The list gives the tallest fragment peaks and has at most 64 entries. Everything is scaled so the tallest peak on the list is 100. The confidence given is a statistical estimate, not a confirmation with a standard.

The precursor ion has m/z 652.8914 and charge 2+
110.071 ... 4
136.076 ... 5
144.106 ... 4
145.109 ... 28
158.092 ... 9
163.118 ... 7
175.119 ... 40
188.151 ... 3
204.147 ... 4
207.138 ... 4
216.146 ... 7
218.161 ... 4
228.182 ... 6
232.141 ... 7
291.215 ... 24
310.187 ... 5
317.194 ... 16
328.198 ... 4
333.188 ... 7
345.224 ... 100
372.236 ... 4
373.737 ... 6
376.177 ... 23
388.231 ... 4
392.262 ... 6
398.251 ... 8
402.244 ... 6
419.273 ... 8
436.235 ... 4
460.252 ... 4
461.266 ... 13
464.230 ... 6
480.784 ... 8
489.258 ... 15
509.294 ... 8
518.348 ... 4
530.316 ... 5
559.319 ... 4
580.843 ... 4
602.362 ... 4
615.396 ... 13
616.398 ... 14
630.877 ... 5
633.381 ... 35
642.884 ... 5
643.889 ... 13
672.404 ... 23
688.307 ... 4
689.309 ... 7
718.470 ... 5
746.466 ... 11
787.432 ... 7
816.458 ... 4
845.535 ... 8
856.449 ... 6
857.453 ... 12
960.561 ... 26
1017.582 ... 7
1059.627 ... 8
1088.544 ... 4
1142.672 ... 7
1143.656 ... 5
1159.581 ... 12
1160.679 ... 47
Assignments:
175.12,y1
345.22,y3
460.25,y4
559.32,y5
672.40,y6
787.43,y7
1059.63,y8
530.32,y8 2+
633.38,b3
746.47,b4
373.74,b4 2+
845.54,b5
960.56,b6
480.78,b6 2+
1017.58,b7
509.29,b7 2+
158.09,y1-NH3
328.20,y3-NH3
218.16,a1
718.47,a4
643.89,precursor-H2O 2+
388.23,internal-K(itraq4)D
145.11,tag ion
What it could be:
#1 (itraq4)-TK(itraq4)DIVN(deam)GLR (prob. 0.99)
Modifications: an iTRAQ 4-plex tag on the N-terminus, an iTRAQ 4-plex tag on K2 and deamidation on N6
Calculated monoisotopic mass: 1303.7703 Da
Mass error: -1.6 ppm
Bond coverage: 8 of 8
Taxon: Mus musculus
Order taken from the database: none

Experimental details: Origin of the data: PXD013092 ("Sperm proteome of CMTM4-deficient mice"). Organism: Mus musculus. Experimental condition: material: sperm; itraq mix: Cmtm4 knockout and wild type. The proteins were cleaved with trypsin. Spectra were acquired on Q Exactive.